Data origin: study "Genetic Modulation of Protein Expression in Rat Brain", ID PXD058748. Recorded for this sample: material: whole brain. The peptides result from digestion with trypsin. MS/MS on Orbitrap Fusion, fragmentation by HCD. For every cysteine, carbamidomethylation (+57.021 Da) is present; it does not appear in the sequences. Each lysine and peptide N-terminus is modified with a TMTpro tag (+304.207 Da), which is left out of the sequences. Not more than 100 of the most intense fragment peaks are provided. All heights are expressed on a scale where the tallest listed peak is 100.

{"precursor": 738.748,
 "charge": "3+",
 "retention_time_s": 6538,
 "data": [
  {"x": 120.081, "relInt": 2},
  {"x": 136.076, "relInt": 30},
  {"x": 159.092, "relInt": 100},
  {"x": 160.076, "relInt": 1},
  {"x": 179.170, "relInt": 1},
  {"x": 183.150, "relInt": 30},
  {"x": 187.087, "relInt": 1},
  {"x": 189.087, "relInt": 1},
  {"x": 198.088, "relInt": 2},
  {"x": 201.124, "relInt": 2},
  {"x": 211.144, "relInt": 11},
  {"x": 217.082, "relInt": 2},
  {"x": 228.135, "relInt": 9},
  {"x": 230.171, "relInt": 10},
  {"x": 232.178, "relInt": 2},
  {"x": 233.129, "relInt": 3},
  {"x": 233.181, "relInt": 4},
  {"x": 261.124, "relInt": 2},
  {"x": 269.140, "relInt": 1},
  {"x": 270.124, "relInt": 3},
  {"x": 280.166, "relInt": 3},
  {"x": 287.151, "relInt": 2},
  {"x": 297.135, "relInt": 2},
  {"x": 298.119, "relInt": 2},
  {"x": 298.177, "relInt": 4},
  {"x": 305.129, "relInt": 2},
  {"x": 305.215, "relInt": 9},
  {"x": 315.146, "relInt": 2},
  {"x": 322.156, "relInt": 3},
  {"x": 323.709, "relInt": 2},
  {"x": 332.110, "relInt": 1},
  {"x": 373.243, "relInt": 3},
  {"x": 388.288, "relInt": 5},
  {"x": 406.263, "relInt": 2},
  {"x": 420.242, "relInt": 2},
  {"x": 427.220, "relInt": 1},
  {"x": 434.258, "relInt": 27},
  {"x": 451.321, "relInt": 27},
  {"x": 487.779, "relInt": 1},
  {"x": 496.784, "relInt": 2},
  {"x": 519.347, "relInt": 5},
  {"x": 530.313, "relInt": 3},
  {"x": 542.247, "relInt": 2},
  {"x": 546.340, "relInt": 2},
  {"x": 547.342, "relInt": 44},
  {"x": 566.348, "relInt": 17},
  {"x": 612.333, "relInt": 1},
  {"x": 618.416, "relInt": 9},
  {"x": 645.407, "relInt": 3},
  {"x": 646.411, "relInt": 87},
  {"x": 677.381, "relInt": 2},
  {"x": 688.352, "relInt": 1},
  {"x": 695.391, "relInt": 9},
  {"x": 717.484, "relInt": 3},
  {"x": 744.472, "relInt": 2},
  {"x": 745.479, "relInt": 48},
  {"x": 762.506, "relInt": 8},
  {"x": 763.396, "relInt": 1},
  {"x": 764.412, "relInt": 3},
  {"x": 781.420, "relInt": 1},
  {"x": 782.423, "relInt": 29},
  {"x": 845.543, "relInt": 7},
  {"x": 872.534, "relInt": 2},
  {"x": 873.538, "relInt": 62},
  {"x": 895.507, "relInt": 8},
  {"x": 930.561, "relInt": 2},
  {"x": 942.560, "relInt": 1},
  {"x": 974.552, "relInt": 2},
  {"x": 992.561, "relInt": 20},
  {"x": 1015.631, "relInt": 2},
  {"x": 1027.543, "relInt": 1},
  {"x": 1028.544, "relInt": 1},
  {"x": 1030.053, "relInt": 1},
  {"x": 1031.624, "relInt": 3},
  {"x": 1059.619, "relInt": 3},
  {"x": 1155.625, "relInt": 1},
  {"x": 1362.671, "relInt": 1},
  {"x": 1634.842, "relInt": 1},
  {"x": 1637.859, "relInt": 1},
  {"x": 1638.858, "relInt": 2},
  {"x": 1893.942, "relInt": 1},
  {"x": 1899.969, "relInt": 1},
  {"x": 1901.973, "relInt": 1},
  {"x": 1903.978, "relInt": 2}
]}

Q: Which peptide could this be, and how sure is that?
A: ELVVQWYPLSEDK (prob. 99%)

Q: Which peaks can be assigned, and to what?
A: [(136.076, "Imm-Y"), (159.092, "Imm-W"), (183.150, "int PL-CO"), (189.087, "int SE-CO"), (201.124, "int LS"), (211.144, "int PL"), (217.082, "int SE"), (228.135, "int VQ"), (233.129, "int YP-CO"), (261.124, "int YP"), (280.166, "int PLS-H2O"), (287.151, "int QW-CO"), (298.177, "int PLS"), (305.215, "cleaved tag"), (315.146, "int QW"), (332.110, "int SED"), (406.263, "a1"), (427.220, "int PLSE"), (434.258, "b1"), (451.321, "y1"), (487.779, "y6-H2O 2+"), (496.784, "y6 2+"), (519.347, "a2"), (542.247, "int PLSED"), (547.342, "b2"), (566.348, "y2"), (618.416, "a3"), (646.411, "b3"), (677.381, "y3-H2O"), (695.391, "y3"), (717.484, "a4"), (745.479, "b4"), (764.412, "y4-H2O"), (782.423, "y4"), (845.543, "a5"), (873.538, "b5"), (895.507, "y5"), (974.552, "y6-H2O"), (992.561, "y6"), (1031.624, "a6"), (1059.619, "b6"), (1155.625, "y7")]